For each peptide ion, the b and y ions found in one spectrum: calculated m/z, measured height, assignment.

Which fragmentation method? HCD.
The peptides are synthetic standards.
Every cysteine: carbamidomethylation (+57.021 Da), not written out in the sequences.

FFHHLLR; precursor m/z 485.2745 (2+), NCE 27
175.119 9 y1
269.677 9 y4++
285.135 4 b4++
288.203 5 y2
295.144 3 b2
338.206 100 y5++
401.287 15 y3
411.740 24 y6++
432.203 20 b3
538.346 52 y4
569.262 3 b4
675.405 36 y5
682.346 3 b5
795.430 2 b6
822.473 3 y6

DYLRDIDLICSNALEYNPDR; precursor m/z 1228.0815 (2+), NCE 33
175.119 53 y1
279.098 6 b2
387.199 14 y3
392.182 2 b3
501.242 7 y4
548.283 10 b4
663.310 18 b5
664.305 31 y5
775.369 9 b13++
776.394 15 b6
793.348 6 y6
891.421 90 b7
906.432 2 y7
977.469 7 y8
1004.505 6 b8
1032.494 2 y17++
1089.036 3 y18++
1117.589 9 b9
1170.568 100 y19++
1178.544 6 y10
1277.620 3 b10
1338.574 14 y11
1451.658 6 y12
1549.732 3 b13
1564.742 37 y13
1662.816 3 b14
1679.769 2 y14
1792.853 3 y15

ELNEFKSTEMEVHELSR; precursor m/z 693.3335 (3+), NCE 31
175.119 19 y1
243.134 17 b2
262.151 11 y2
321.172 67 y5++
357.177 13 b3
370.706 30 y6++
375.235 32 y3
435.227 8 y7++
486.219 9 b4
500.748 18 y8++
504.278 67 y4
565.269 7 y9++
615.793 11 y10++
633.288 2 b5
641.337 100 y5
659.309 37 y11++
723.356 45 y12++
740.405 39 y6
787.861 7 b13++
796.891 35 y13++
861.412 11 y14++
869.448 31 y7
918.433 31 y15++
974.975 3 y16++
1000.488 20 y8
1078.505 8 b9
1129.531 10 y9
1230.578 7 y10
1317.610 20 y11
1338.588 6 b11
1445.705 3 y12

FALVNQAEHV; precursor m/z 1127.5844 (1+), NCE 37
219.113 100 b2
255.145 97 y2
332.197 64 b3
384.188 13 y3
431.265 5 b4
455.225 11 y4
545.308 4 b5
673.367 4 b6
697.326 6 y6
873.446 3 b8

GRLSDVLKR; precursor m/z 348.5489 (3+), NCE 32
152.111 1 y2++
175.119 29 y1
207.627 1 b4++
208.653 4 y3++
214.130 7 b2
258.187 5 y4++
265.140 1 b5++
303.214 39 y2
315.700 1 y5++
327.214 4 b3
359.216 1 y6++
414.246 8 b4
415.758 1 y7++
416.298 53 y3
515.366 6 y4
529.273 100 b5
628.341 10 b6
630.393 2 y5
717.425 2 y6
741.425 1 b7

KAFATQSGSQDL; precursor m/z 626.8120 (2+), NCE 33
132.102 67 y1
200.139 14 b2
247.129 100 y2
324.179 2 b6++
347.208 28 b3
367.695 4 b7++
375.187 12 y3
396.206 2 b8++
418.245 47 b4
439.722 9 b9++
462.219 4 y4
519.293 26 b5
561.265 9 b11++
606.273 9 y6
647.351 34 b6
734.383 22 b7
791.405 26 b8
835.379 3 y8
878.437 25 b9
1006.495 18 b10
1121.522 23 b11

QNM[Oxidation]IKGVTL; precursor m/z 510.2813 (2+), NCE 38
132.102 78 y1
233.150 100 y2
243.109 15 b2
389.231 3 y7++
390.144 16 b3
394.210 10 b7++
444.734 3 b8++
446.252 3 y8++
503.228 5 b4
517.334 26 y5
630.419 5 y6
688.345 7 b6

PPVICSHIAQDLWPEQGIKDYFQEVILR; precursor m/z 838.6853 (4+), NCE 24
175.119 7 y1
195.113 2 b2
288.203 4 y2
294.181 6 b3
396.197 42 b7++
401.287 5 y3
407.265 2 b4
452.739 40 b8++
488.258 47 b9++
500.355 7 y4
552.287 30 b10++
609.800 61 b11++
612.328 19 y15+++
629.398 6 y5
654.328 2 b6
655.859 10 y10++
666.342 70 b12++
674.355 12 y16+++
712.401 3 y11++
740.912 6 y12++
757.457 5 y6
759.382 54 b13++
762.384 7 b20+++
791.387 21 b7
804.941 15 y13++
807.909 4 b14++
816.739 6 b21+++
854.451 5 y21+++
869.462 5 y14++
872.430 6 b15++
917.989 100 y15++
951.462 3 b24+++
964.970 4 b17++
975.508 4 b9
1011.028 33 y16++
1021.512 5 b18++
1053.209 4 y26+++
1067.570 19 y17++
1067.588 19 y8
1085.559 11 b19++
1085.560 11 y27+++
1125.084 12 y18++
1182.615 8 y9
1189.113 13 y19++
1224.632 22 y20++
1310.710 4 y10
1331.678 3 b12
1517.757 3 b13

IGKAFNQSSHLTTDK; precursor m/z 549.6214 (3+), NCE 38
147.113 96 y1
171.113 21 b2
262.140 56 y2
299.208 11 b3
357.693 22 y6++
363.187 55 y3
370.245 37 b4
401.209 9 y7++
444.725 6 y8++
464.235 100 y4
508.754 7 y9++
517.313 8 b5
535.773 11 b10++
565.775 34 y10++
577.319 66 y5
592.315 6 b11++
631.356 6 b6
639.310 34 y11++
674.828 34 y12++
714.378 48 y6
738.876 8 y13++
767.386 29 y14++
801.410 53 y7
888.442 78 y8
933.479 9 b9
1016.501 21 y9
1070.538 12 b10
1130.544 38 y10
1277.612 16 y11
1348.649 10 y12

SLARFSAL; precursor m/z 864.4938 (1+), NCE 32
201.123 77 b2
203.139 8 y2
272.160 30 b3
428.262 100 b4
437.239 14 y4
575.330 17 b5
593.341 15 y5
662.362 19 b6
664.378 14 y6
733.399 35 b7